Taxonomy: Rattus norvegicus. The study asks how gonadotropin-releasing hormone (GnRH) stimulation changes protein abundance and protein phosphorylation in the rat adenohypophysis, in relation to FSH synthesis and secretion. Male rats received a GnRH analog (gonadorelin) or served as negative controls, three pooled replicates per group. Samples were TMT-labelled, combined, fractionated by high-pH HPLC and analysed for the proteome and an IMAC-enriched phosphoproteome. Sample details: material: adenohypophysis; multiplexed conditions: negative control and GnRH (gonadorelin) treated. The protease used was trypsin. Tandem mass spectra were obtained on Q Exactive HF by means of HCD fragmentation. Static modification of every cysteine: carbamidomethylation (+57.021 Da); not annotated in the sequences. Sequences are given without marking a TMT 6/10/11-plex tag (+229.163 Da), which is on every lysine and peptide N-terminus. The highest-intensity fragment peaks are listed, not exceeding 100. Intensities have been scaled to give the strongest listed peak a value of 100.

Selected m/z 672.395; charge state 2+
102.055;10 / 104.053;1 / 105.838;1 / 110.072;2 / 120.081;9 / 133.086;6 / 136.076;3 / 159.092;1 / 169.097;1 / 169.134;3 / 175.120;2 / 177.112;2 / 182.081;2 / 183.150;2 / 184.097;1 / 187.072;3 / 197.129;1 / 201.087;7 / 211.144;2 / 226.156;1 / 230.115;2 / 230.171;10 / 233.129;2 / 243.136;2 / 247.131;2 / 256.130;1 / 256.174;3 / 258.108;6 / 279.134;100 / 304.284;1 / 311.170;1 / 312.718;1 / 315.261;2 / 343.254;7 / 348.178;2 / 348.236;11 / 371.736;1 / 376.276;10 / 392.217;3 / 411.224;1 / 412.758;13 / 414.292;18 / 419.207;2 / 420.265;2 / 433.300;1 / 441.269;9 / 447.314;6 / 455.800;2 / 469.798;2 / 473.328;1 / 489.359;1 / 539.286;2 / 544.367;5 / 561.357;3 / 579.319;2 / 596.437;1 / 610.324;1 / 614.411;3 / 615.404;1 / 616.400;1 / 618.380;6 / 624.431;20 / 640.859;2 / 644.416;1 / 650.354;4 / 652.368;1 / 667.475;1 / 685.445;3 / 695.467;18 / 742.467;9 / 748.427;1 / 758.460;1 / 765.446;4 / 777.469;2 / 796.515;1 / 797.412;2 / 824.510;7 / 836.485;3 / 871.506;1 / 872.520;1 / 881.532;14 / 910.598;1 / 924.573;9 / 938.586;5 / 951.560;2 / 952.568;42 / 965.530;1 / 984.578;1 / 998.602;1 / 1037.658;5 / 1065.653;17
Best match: IAPLAEGALPY (near certain)
Chemical formula: C61[13C]4H103N12[15N]O17 | Monoisotopic mass: 1342.7699 Da | Matched intensity: 64% | Bond coverage: 9 of 10 | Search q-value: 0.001 | Protein's organism: Rattus norvegicus | Observed mass: 1342.775 Da | Specificity: one end was not made by the enzyme
Explained peaks: {"102.055": "immonium E", "136.076": "immonium Y", "169.097": "int(AP)", "182.081": "y1", "183.150": "int(PL-28)", "187.072": "int(EG)", "201.087": "int(AE)", "211.144": "int(PL)", "230.171": "whole tag", "258.108": "int(AEG)", "279.134": "y2", "315.261": "a1", "343.254": "b1", "392.217": "y3", "411.224": "int(PLAE)", "414.292": "b2", "539.286": "int(PLAEGA)", "596.437": "a4", "624.431": "b4", "667.475": "a5", "695.467": "b5", "796.515": "a6", "824.510": "b6", "881.532": "b7", "924.573": "a8", "952.568": "b8", "1037.658": "a9", "1065.653": "b9"}